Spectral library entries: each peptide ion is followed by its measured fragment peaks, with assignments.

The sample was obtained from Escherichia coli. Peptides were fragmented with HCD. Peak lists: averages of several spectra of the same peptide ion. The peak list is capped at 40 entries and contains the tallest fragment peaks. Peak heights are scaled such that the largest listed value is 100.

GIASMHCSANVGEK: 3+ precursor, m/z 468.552
101.07;5
102.06;6 [E immonium]
104.05;10 [M immonium]
110.07;39 [H immonium]
120.08;25
129.10;36 [y(1)-H2O]
130.09;17 [y(1)-NH3]
136.08;38
143.12;100 [a(2)]
147.11;28 [y(1)]
157.13;6
171.11;17 [b(2)]
171.15;8
174.06;4
175.12;9
186.09;5 [internal-AN]
187.14;4
199.14;4
213.08;6 [internal-HC-CO]
240.13;5
241.08;17 [internal-HC]
244.17;8
258.14;4 [y(2)-H2O]
265.12;6
269.11;4 [internal-MH]
333.18;10 [y(3)]
392.19;4
399.18;4
432.25;4 [y(4)]
472.72;19 [y(9)^2+]
538.24;5 [y(10)^2+]
608.27;4 [y(12)-H2O^2+]
617.27;8 [y(12)^2+]
618.35;5
635.35;4
696.37;6
704.36;7 [y(7)]
802.30;5
807.37;17 [y(8)]
944.43;7 [y(9)]
Est. probability: 99%

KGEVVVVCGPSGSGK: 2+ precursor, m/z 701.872
101.07;4
110.07;6
120.08;4
129.10;23 [y(1)-H2O]
147.11;5 [y(1)]
160.04;3
175.12;11
181.01;3
182.96;3
186.12;3 [b(2)]
192.01;13
194.03;3
204.13;5 [y(2)]
210.02;10
242.00;100
283.02;3
291.17;3 [y(3)]
297.16;4 [b(3)-H2O]
315.17;3 [b(3)]
348.19;3 [y(4)]
385.21;3 [internal-GEVV]
407.95;3
414.23;4 [b(4)]
435.02;3
485.31;3 [a(5)]
486.31;3
513.30;5 [b(5)]
532.27;4 [y(6)]
584.37;3
589.29;14 [y(7)]
663.35;3
692.30;13 [y(8)]
791.37;11 [y(9)]
821.43;3
833.40;3
882.36;3
890.44;12 [y(10)]
989.50;11 [y(11)]
1219.92;3
1361.83;3
Est. probability: 99%

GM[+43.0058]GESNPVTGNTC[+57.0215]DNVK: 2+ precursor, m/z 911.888
129.10;9 [y(1)-H2O]
130.09;7 [y(1)-NH3]
141.07;5
147.11;11 [y(1)]
169.13;10
175.12;5
187.07;9
188.04;5
197.13;5
205.06;18
246.18;5 [y(2)]
248.07;56
262.09;8
298.18;6 [internal-PVT]
305.09;32
334.11;11
360.22;9 [y(3)]
370.14;9
391.13;9
406.14;6
434.13;24
475.26;6 [y(4)]
603.28;8
635.28;9 [y(5)]
736.33;13 [y(6)]
845.34;6
850.37;7 [y(7)]
875.45;6
890.37;5 [y(8)-NH3]
901.47;8
902.46;9
907.39;25 [y(8)]
919.48;100
1008.44;33 [y(9)]
1066.45;5
1187.54;8 [y(11)-NH3]
1204.57;51 [y(11)]
1206.55;8
1262.57;8
1405.63;6 [y(13)]
Est. probability: 99%